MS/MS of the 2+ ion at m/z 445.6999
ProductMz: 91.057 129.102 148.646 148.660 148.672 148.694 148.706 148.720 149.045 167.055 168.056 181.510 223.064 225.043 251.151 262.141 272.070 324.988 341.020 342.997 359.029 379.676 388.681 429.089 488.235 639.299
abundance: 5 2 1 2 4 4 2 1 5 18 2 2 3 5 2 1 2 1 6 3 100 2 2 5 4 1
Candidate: EC[Carbamidomethyl]LPEDK - 35%
Fragment ions: 129.102 -> y1-H2O+ | 262.141 -> y2+ | 272.070 -> b2-H2O+ | 488.235 -> y4+

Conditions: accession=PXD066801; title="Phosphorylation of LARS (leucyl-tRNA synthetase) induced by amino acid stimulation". Sample: Homo sapiens. Experimental condition: strain: HEK293T; material: cells; genotype: overexpression of FLAG-tagged LARS; extract: anti-FLAG affinity purification, in-gel digest of LARS band. Cleaved with trypsin. Spectra from Orbitrap Eclipse.